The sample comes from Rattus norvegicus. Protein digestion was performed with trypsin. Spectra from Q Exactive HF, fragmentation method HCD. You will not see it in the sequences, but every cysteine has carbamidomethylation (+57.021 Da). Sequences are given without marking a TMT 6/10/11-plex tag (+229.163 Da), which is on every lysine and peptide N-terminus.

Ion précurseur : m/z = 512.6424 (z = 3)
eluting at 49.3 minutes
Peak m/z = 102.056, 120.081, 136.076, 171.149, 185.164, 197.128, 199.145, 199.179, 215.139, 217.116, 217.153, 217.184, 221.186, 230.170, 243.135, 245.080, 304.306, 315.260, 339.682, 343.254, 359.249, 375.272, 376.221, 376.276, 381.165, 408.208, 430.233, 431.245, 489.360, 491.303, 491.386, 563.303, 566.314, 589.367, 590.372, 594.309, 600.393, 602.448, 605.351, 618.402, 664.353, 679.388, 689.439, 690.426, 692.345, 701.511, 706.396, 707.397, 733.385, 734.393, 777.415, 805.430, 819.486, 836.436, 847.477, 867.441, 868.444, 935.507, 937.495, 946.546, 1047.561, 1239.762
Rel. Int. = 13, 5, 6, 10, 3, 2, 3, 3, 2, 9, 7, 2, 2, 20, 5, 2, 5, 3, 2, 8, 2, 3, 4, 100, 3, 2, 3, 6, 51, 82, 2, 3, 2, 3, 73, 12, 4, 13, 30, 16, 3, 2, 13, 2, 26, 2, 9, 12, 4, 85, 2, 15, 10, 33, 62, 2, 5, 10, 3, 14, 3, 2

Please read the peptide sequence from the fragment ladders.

The precursor's neutral mass is 1534.905 Da, given m/z 512.6424 and charge 3+.

y series, read from the C-terminus, starting from water plus a proton (19.018):
y1 376.276: +357.258 = K(+229.16)
y2 491.303: +115.027 = D
y3 590.372: +99.069 = V
y4 689.439: +99.067 = V
Gap from the last y ion to MH+: 846.47 = an unassigned stretch

Starting from a proton (1.007), the b series reads from the N-terminus:
b1 343.254: +342.247 = L/I with the terminal +229.16
b3 605.351: +262.097 = maybe D + F, or M + M; order not shown
b4 734.393: +129.042 = E
b5 847.477: +113.084 = L/I
b6 946.546: +99.069 = V
How far from the last b ion to MH+ minus water? 571.36 = an unassigned stretch

So far the sequence reads L[262.097]ELVVDK, with masses in place of the unread parts. Read L as L or I.

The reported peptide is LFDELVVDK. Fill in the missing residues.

- FD: calculated 262.095, observed 262.097
Total: 1534.901 Da calculated, 1534.905 Da from the precursor.

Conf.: 99%
Marked peaks:
* 102.056 = immonium E
* 120.081 = immonium F
* 171.149 = int VV-CO
* 199.145 = int VV
* 215.139 = int EL-CO
* 230.170 = cleaved tag
* 243.135 = int EL
* 315.260 = a1
* 343.254 = b1
* 359.249 = y1-NH3
* 376.276 = y1
* 491.303 = y2
* 590.372 = y3
* 605.351 = b3
* 689.439 = y4
* 706.396 = a4
* 734.393 = b4
* 819.486 = a5
* 847.477 = b5
* 946.546 = b6
Looks chimeric with: NSYLEVLLK [z=3] - b2 431.245, y2 489.360, b3 594.309, y3 602.448, y4 701.511, b4 707.397, b5 836.436, b6 935.507